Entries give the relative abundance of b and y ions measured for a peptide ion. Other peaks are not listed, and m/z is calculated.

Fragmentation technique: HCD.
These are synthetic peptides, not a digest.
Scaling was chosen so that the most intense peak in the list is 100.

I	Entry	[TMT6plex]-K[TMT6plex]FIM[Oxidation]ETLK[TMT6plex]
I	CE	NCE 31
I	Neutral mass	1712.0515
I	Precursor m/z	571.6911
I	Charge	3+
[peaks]
294.218: 22 "b1²⁺"
367.752: 44 "b2²⁺"
376.276: 41 "y1"
424.294: 100 "b3²⁺"
433.746: 3 "y5²⁺"
489.360: 34 "y2"
490.288: 1 "y6²⁺"
497.812: 23 "b4²⁺"
562.333: 32 "b5²⁺"
587.428: 9 "b1"
590.407: 43 "y3"
612.857: 25 "b6²⁺"
669.399: 12 "b7²⁺"
719.450: 33 "y4"
734.497: 6 "b2"
847.581: 5 "b3"
866.485: 21 "y5"
979.570: 6 "y6"
1123.659: 2 "b5"
1126.638: 5 "y7"
1224.706: 1 "b6"

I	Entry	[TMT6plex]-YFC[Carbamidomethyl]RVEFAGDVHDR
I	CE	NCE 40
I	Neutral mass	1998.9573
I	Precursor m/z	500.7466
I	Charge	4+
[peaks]
175.119: 87 "y1"
214.106: 100 "y3²⁺"
263.640: 23 "y4²⁺"
290.146: 59 "y2"
321.154: 3 "y5²⁺"
349.161: 2 "y9³⁺"
349.664: 2 "y6²⁺"
385.183: 3 "y7²⁺"
393.234: 18 "b1"
427.205: 72 "y3"
428.720: 26 "b4²⁺"
478.255: 8 "b5²⁺"
526.273: 22 "y4"
540.302: 16 "b2"
542.776: 62 "b6²⁺"
616.310: 22 "b7²⁺"
641.300: 6 "y5"
651.829: 10 "b8²⁺"
680.339: 16 "b9²⁺"
698.322: 12 "y6"
700.333: 6 "b3"
737.853: 58 "b10²⁺"
769.359: 7 "y7"
804.373: 3 "y13²⁺"
856.434: 2 "b4"
916.427: 2 "y8"
1084.545: 3 "b6"
1474.699: 1 "b10"

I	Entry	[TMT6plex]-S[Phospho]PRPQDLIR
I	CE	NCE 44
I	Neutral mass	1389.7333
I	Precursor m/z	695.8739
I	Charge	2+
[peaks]
175.119: 100 "y1"
288.203: 7 "y2"
371.216: 4 "y6²⁺"
397.169: 5 "b1"
401.287: 69 "y3"
497.793: 14 "y8²⁺"
516.314: 5 "y4"
644.373: 3 "y5"
741.425: 37 "y6"
994.579: 1 "y8"

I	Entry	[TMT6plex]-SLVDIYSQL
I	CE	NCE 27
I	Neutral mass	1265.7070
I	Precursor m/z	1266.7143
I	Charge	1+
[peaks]
317.202: 7 "b1"
347.193: 1 "y3"
430.286: 15 "b2"
510.256: 1 "y4"
529.355: 33 "b3"
644.382: 100 "b4"
757.466: 79 "b5"
920.529: 68 "b6"
1007.561: 32 "b7"
1135.620: 32 "b8"

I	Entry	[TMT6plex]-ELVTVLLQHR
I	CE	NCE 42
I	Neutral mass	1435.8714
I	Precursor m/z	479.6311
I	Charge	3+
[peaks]
156.593: 1 "y2²⁺"
175.119: 45 "y1"
277.164: 2 "y4²⁺"
312.178: 18 "y2"
333.706: 1 "y5²⁺"
359.213: 64 "b1"
440.236: 32 "y3"
472.297: 100 "b2"
553.320: 57 "y4"
571.365: 69 "b3"
666.405: 45 "y5"
672.413: 59 "b4"
765.473: 12 "y6"
771.481: 13 "b5"
866.521: 8 "y7"
884.565: 3 "b6"

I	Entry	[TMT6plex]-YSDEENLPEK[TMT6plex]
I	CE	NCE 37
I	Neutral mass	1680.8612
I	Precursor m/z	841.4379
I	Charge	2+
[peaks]
376.276: 40 "y1"
393.234: 22 "b1"
480.266: 9 "b2"
505.318: 5 "y2"
595.292: 47 "b3"
602.371: 100 "y3"
715.455: 14 "y4"
724.335: 17 "b4"
829.498: 9 "y5"
853.378: 21 "b5"
958.541: 5 "y6"
967.421: 52 "b6"
1080.505: 24 "b7"
1087.583: 8 "y7"
1177.557: 1 "b8"
1202.610: 2 "y8"
1289.642: 6 "y9"
1306.600: 3 "b9"

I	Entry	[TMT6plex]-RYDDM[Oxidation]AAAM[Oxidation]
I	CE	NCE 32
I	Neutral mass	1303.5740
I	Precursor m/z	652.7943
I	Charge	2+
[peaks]
166.053: 74 "y1"
237.090: 43 "y2"
308.127: 9 "y3"
379.165: 3 "y4"
386.271: 7 "b1"
390.198: 69 "b4²⁺"
463.716: 20 "b5²⁺"
499.234: 39 "b6²⁺"
526.200: 4 "y5"
534.753: 100 "b7²⁺"
549.335: 2 "b2"
570.271: 72 "b8²⁺"
641.227: 3 "y6"
664.362: 33 "b3"
779.389: 47 "b4"
926.424: 7 "b5"
997.461: 9 "b6"
1068.498: 21 "b7"
1139.535: 17 "b8"

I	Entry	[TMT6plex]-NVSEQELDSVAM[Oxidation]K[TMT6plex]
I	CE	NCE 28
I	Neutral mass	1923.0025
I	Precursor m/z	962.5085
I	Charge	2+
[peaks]
344.213: 33 "b1"
376.276: 33 "y1"
443.282: 50 "b2"
523.311: 17 "y2"
530.314: 17 "b3"
594.348: 33 "y3"
659.356: 33 "b4"
780.449: 83 "y5"
787.415: 17 "b5"
895.476: 33 "y6"
916.457: 50 "b6"
1029.541: 17 "b7"
1144.568: 100 "b8"
1265.661: 17 "y9"
1330.669: 17 "b10"
1401.706: 17 "b11"
1481.735: 33 "y11"

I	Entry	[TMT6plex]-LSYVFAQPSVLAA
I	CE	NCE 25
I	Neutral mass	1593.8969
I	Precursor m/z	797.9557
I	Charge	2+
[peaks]
161.092: 1 "y2"
274.176: 6 "y3"
557.329: 21 "y6"
593.350: 3 "b3"
685.388: 2 "y7"
692.418: 15 "b4"
839.486: 17 "b5"
910.524: 16 "b6"
1038.582: 100 "b7"
1222.667: 4 "b9"
1321.735: 7 "b10"

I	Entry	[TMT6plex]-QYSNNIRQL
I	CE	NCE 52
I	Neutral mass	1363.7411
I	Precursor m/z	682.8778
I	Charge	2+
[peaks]
132.102: 8 "y1"
260.160: 3 "y2"
358.229: 100 "b1"
416.262: 12 "y3"
504.267: 2 "y8²⁺"
521.292: 40 "b2"
529.346: 5 "y4"
608.324: 24 "b3"
643.389: 1 "y5"
722.367: 28 "b4"
836.410: 17 "b5"
844.464: 2 "y7"
949.494: 2 "b6"

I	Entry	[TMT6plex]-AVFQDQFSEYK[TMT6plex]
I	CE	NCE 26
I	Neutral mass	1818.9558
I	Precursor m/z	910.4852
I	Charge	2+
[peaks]
301.207: 28 "b1"
376.276: 26 "y1"
400.276: 47 "b2"
539.339: 37 "y2"
547.344: 28 "b3"
668.382: 12 "y3"
675.403: 28 "b4"
755.414: 28 "y4"
790.430: 100 "b5"
902.482: 49 "y5"
918.488: 23 "b6"
1030.541: 77 "y6"
1065.557: 21 "b7"
1145.568: 29 "y7"
1152.589: 9 "b8"
1273.626: 23 "y8"
1281.631: 34 "b9"
1420.695: 51 "y9"
1444.695: 19 "b10"
1519.763: 24 "y10"

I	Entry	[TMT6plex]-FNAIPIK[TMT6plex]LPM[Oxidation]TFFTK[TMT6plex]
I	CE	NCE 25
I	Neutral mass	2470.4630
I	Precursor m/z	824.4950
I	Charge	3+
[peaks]
376.276: 19 "y1"
377.239: 9 "b1"
477.323: 7 "y2"
491.282: 9 "b2"
558.802: 18 "y7²⁺"
562.319: 12 "b3"
615.344: 5 "y8²⁺"
621.902: 28 "b7²⁺"
624.392: 10 "y3"
675.403: 59 "b4"
678.444: 100 "b8²⁺"
771.460: 18 "y4"
772.456: 4 "b5"
793.973: 14 "y9²⁺"
800.488: 11 "b10²⁺"
851.012: 7 "b11²⁺"
872.508: 8 "y5"
885.540: 4 "b6"
899.041: 100 "y11²⁺"
924.547: 8 "b12²⁺"
955.583: 12 "y12²⁺"
991.102: 9 "y13²⁺"
1048.123: 13 "y14²⁺"
1048.605: 21 "b14²⁺"
1116.596: 42 "y7"
1229.680: 8 "y8"
1355.881: 9 "b8"

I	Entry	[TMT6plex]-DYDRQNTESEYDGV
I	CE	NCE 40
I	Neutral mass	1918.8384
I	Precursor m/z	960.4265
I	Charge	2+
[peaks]
118.086: 12 "y1"
175.108: 19 "y2"
290.135: 7 "y3"
345.197: 74 "b1"
453.198: 4 "y4"
508.260: 22 "b2"
561.773: 9 "b7²⁺"
623.287: 100 "b3"
626.294: 51 "b8²⁺"
669.810: 28 "b9²⁺"
734.331: 58 "b10²⁺"
779.389: 21 "b4"
815.863: 15 "b11²⁺"
873.376: 50 "b12²⁺"
901.887: 8 "b13²⁺"
1021.490: 7 "b6"
1122.538: 4 "b7"
1251.580: 9 "b8"
1297.566: 16 "y11"
1338.612: 4 "b9"
1467.655: 9 "b10"
1575.656: 8 "y13"